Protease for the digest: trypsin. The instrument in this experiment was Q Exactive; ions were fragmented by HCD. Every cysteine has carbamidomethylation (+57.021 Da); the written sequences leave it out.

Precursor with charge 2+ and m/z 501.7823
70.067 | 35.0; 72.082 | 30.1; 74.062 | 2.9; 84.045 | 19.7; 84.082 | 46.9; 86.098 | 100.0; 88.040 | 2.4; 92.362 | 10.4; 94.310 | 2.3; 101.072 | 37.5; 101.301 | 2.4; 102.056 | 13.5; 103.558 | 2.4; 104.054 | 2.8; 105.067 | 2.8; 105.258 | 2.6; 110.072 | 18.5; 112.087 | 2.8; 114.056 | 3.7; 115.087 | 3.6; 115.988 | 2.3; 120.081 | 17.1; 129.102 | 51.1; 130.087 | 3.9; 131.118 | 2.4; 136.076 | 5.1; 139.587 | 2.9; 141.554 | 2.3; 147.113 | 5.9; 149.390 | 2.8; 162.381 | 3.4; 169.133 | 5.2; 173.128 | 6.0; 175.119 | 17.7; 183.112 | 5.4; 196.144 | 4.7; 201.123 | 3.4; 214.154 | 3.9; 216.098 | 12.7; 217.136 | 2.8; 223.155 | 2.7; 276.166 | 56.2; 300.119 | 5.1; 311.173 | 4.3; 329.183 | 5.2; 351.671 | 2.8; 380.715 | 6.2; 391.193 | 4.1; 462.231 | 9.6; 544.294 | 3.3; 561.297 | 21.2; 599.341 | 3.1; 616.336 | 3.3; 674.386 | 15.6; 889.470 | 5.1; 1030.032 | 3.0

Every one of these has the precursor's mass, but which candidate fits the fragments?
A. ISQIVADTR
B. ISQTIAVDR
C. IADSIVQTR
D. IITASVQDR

Answer: A

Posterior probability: 0.99
Labelled peaks: 72.082 [imm. V]; 84.045 [imm. Q-NH3]; 86.098 [imm. L/I]; 88.040 [imm. D]; 101.072 [imm. Q]; 112.087 [imm. R-NH3]; 173.128 [a2]; 175.119 [y1]; 183.112 [b2-H2O]; 201.123 [b2]; 216.098 [SQ internal]; 276.166 [y2]; 311.173 [b3-H2O]; 329.183 [b3]; 391.193 [y3]; 462.231 [y4]; 561.297 [y5]; 674.386 [y6]; 889.470 [y8]